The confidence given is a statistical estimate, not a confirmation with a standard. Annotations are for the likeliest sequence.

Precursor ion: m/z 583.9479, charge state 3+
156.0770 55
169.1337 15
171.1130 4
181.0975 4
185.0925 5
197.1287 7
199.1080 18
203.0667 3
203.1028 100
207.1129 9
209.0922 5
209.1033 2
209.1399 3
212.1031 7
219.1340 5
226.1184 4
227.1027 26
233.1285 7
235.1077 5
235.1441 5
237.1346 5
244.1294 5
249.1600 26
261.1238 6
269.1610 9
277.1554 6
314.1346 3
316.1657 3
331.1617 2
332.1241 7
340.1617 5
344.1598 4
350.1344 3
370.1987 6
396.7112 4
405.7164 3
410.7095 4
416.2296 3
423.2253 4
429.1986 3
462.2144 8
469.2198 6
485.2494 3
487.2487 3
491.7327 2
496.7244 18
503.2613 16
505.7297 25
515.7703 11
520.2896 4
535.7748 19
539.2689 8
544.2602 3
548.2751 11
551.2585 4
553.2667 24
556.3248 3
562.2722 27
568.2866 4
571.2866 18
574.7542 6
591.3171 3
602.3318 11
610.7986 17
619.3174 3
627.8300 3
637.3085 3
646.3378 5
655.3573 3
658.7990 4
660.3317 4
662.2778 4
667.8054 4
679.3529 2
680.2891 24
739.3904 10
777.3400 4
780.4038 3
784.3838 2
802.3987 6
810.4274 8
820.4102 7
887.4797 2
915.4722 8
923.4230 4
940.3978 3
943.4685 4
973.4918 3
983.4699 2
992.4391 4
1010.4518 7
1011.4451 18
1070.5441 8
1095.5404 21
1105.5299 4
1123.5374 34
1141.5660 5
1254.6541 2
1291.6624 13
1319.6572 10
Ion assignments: y1 at 156.0770; y2 at 269.1610; y3 at 416.2296; y4 at 503.2613; y5 at 602.3318; y6 at 739.3904; y6^2+ at 370.1987; y7 at 810.4274; y7^2+ at 405.7164; y8 at 973.4918; y8^2+ at 487.2487; y9 at 1070.5441; y9^2+ at 535.7748; b2 at 244.1294; b3 at 331.1617; b6 at 680.2891; b7 at 777.3400; b8 at 940.3978; b9 at 1011.4451; b10^2+ at 574.7542; b12^2+ at 667.8054; y4-H2O at 485.2494; y7-H2O^2+ at 396.7112; b2-H2O at 226.1184; b2-NH3 at 227.1027; b3-NH3 at 314.1346; b6-H2O at 662.2778; b12-H2O^2+ at 658.7990; DSF-H2O internal at 332.1241; DSF internal at 350.1344; PYAH internal at 469.2198; PYAHV internal at 568.2866
Sequence: KDSFSDPYAHVSFLH
Confidence: 0.99
Competing matches: none found
Backbone bonds with an ion: 11 of 14
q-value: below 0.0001
Organism: Mus musculus
Residues whose order the peaks leave open: K1-D2, F4-D6

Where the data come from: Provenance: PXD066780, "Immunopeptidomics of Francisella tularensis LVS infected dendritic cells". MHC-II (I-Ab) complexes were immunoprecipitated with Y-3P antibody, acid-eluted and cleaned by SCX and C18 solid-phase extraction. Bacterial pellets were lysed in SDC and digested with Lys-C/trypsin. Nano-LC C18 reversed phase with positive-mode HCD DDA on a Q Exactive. The analysis was done without digesting the sample with a protease. Analysis was carried out on Q Exactive.